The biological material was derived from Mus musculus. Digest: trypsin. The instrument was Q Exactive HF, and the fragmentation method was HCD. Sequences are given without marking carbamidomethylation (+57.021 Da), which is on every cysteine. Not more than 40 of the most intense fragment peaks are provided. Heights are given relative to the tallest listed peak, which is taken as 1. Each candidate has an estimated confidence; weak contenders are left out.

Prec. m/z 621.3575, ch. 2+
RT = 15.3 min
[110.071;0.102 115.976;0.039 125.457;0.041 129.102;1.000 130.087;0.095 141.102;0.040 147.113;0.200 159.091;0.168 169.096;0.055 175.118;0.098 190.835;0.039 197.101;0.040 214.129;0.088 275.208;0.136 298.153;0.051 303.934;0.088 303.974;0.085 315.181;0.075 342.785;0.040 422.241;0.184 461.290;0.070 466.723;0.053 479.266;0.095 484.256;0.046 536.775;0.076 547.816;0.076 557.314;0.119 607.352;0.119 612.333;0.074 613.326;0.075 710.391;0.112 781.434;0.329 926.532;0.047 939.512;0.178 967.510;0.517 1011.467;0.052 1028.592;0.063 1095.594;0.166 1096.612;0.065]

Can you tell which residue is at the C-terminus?
That is lysine (K).

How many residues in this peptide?
Number of residues: 11.

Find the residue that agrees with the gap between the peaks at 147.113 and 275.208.
Measured gap 128.095 versus residue mass 128.095: a match to lysine (K).

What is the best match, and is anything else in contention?
GRPQATVAWKK
How sure: 99%

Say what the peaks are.
y1-H2O 129.102, y1-NH3 130.087, y1 147.113, imm. W 159.091, b2-NH3 197.101, b2 214.129, y2 275.208, int. WK 315.181, y3 461.290, b9++ 484.256, b7 710.391, b8 781.434, a9 939.512, b9 967.510, y9 1028.592, b10 1095.594

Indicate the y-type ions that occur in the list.
y1, y2, y3 and y9.

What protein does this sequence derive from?
Titin (Ttn, A2ASS6), residues 27209 to 27219.

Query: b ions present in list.
b2, b7, b8, b9 and b10.

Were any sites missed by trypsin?
1 in total, after K10.